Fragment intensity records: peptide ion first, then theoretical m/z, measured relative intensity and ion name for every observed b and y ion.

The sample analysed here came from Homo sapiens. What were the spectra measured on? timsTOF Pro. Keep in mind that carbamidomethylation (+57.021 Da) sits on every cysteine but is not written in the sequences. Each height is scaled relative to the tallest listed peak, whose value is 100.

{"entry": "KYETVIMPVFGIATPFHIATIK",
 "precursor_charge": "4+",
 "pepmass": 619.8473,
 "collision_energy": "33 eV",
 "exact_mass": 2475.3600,
 "masses": [1098.631, 1061.570, 1028.587, 1027.594, 928.529, 926.546, 865.449, 829.493, 806.466, 734.408, 725.394, 708.406, 682.425, 634.872, 621.324, 606.361, 545.366, 522.256, 481.754, 463.777, 432.282, 421.208, 361.245],
 "heights": [22, 28, 26, 30, 34, 32, 100, 33, 41, 45, 24, 36, 15, 56, 82, 31, 35, 43, 46, 65, 37, 30, 21],
 "label": ["y10+", "b9+", "y19++", "y9+", "y17++", "y8+", "b7+", "y7+", "y15++", "b6+", "b13++", "y13++", "y6+", "y12++", "b5+", "y11++", "y5+", "b4+", "b8++", "y8++", "y4+", "b3+", "y3+"]}

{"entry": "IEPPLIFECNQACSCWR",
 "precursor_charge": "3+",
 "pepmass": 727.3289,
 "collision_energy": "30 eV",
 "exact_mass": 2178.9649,
 "masses": [1241.461, 1213.592, 1099.549, 1081.430, 969.426, 967.387, 939.519, 839.329, 810.476, 768.292, 759.290, 685.755, 663.408, 608.261, 550.324, 521.229, 437.239, 384.649, 361.198, 340.187],
 "heights": [10, 38, 10, 52, 37, 53, 24, 45, 33, 83, 31, 38, 100, 93, 30, 33, 38, 50, 24, 44],
 "label": ["y9+", "b10+", "b9+", "y8+", "y15++", "y7+", "b8+", "y6+", "b7+", "y5+", "y11++", "y10++", "b6+", "y4+", "b5+", "y3+", "b4+", "y5++", "y2+", "b3+"]}

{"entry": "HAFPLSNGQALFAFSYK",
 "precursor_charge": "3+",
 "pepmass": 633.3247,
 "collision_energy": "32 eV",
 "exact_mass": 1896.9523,
 "masses": [1023.501, 952.464, 946.503, 875.466, 824.405, 767.383, 762.382, 723.375, 653.341, 615.314, 566.309, 512.254, 453.224, 412.706, 397.208, 356.172, 310.176],
 "heights": [41, 78, 41, 50, 36, 42, 56, 76, 23, 45, 60, 46, 25, 100, 28, 77, 16],
 "label": ["b10+", "b9+", "y8+", "y7+", "b8+", "b7+", "y6+", "y13++", "b6+", "y5+", "b5+", "b10++", "b4+", "b8++", "y3+", "b3+", "y2+"]}

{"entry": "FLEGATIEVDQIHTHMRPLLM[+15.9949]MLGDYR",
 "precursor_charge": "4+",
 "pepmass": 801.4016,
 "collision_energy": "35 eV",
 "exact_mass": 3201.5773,
 "masses": [1236.103, 1122.048, 1038.520, 943.963, 911.943, 875.433, 824.910, 756.380, 619.309, 612.809, 518.261, 510.231, 453.209, 447.224, 390.202, 338.182, 261.160],
 "heights": [57, 42, 34, 52, 42, 36, 57, 82, 40, 94, 48, 89, 83, 55, 52, 100, 63],
 "label": ["y20++", "y18++", "b18++", "y15++", "b16++", "y14++", "y13++", "y12++", "b6+", "y10++", "b5+", "y4+", "y3+", "b4+", "b3+", "y2+", "b2+"]}

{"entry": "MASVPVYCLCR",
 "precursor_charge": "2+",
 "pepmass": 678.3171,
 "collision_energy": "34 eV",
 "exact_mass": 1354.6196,
 "masses": [1153.549, 967.449, 870.396, 771.328, 608.264, 389.185, 335.150, 290.117],
 "heights": [93, 79, 70, 75, 32, 72, 100, 77],
 "label": ["y9+", "y7+", "y6+", "y5+", "y4+", "b4+", "y2+", "b3+"]}

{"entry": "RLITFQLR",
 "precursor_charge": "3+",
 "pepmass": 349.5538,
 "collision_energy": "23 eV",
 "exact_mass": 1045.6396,
 "masses": [759.451, 664.378, 631.393, 563.330, 484.324, 416.262, 383.277, 380.229, 316.200, 288.203, 270.192],
 "heights": [29, 61, 18, 91, 100, 67, 64, 38, 53, 62, 52],
 "label": ["b6+", "y5+", "b5+", "y4+", "b4+", "y3+", "b3+", "b6++", "b5++", "y2+", "b2+"]}

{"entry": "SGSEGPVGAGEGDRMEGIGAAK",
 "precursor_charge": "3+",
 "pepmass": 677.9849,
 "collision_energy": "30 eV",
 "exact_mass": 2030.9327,
 "masses": [972.958, 944.447, 932.498, 900.931, 872.384, 836.410, 807.899, 776.397, 759.372, 742.337, 709.838, 681.328, 671.299, 645.809, 614.278, 524.266, 516.314, 515.210, 418.157, 361.135, 346.208],
 "heights": [17, 48, 25, 48, 86, 95, 100, 35, 53, 29, 78, 74, 78, 75, 32, 48, 47, 46, 66, 52, 87],
 "label": ["y21++", "y20++", "y9+", "y19++", "b19++", "y18++", "y17++", "y8+", "y16++", "b9+", "y15++", "y14++", "b8+", "y13++", "b7+", "y10++", "y6+", "b6+", "b5+", "b4+", "y4+"]}

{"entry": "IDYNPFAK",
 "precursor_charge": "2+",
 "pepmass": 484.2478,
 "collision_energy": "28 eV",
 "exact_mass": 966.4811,
 "masses": [854.404, 750.346, 739.377, 576.314, 462.271, 392.182, 365.218],
 "heights": [51, 35, 94, 65, 78, 100, 90],
 "label": ["y7+", "b6+", "y6+", "y5+", "y4+", "b3+", "y3+"]}

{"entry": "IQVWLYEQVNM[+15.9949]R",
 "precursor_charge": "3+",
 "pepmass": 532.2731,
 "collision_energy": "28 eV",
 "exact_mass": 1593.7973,
 "masses": [792.367, 663.324, 640.382, 535.266, 527.298, 436.197, 341.218],
 "heights": [100, 68, 79, 28, 75, 96, 77],
 "label": ["y6+", "y5+", "b5+", "y4+", "b4+", "y3+", "b3+"]}

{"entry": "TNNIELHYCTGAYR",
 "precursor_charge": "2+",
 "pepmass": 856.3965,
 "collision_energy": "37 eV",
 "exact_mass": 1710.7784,
 "masses": [1382.652, 1374.611, 1269.568, 1140.526, 985.474, 890.383, 822.410, 727.319, 685.352, 338.182, 330.141, 216.098],
 "heights": [51, 10, 68, 9, 9, 90, 54, 56, 77, 52, 88, 100],
 "label": ["y11+", "b12+", "y10+", "y9+", "b8+", "y7+", "b7+", "y6+", "b6+", "y2+", "b3+", "b2+"]}

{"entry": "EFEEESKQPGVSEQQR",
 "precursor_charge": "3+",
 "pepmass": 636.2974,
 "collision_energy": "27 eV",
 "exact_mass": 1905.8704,
 "masses": [1028.512, 1007.432, 900.453, 879.373, 815.887, 803.401, 751.366, 746.379, 686.844, 664.246, 647.311, 630.791, 622.323, 581.257, 560.279, 535.203, 514.760, 504.219, 450.730, 431.236, 406.161, 324.159],
 "heights": [12, 21, 19, 12, 26, 34, 32, 16, 40, 8, 68, 8, 100, 23, 22, 7, 34, 27, 57, 20, 30, 37],
 "label": ["y9+", "b8+", "y8+", "b7+", "y14++", "y7+", "y13++", "y6+", "y12++", "b5+", "y5+", "b11++", "y11++", "b10++", "y4+", "b4+", "y9++", "b8++", "y8++", "y3+", "b3+", "y5++"]}

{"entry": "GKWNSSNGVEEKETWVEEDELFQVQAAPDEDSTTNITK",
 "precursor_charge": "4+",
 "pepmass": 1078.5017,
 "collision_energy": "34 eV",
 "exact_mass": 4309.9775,
 "masses": [1546.713, 1546.218, 1490.697, 1475.181, 1411.151, 1362.638, 1361.617, 1297.588, 1291.601, 1240.569, 1224.053, 1220.564, 1123.511, 1059.485, 1045.477, 1008.484, 980.955, 916.434, 879.442, 866.900, 859.416, 774.353, 745.852, 681.823, 677.383, 646.304, 610.786, 576.335, 361.245, 248.160],
 "heights": [11, 27, 21, 14, 19, 8, 15, 17, 3, 28, 35, 24, 17, 39, 17, 42, 14, 22, 9, 20, 22, 30, 30, 22, 22, 37, 100, 19, 23, 23],
 "label": ["b14+", "b27++", "y14+", "b25++", "b24++", "y13+", "b23++", "b22++", "y12+", "y22++", "b21++", "y11+", "y10+", "b10+", "b18++", "y9+", "b17++", "b16++", "y8+", "b15++", "y16++", "b7+", "y14++", "y13++", "y6+", "y12++", "y11++", "y5+", "y3+", "y2+"]}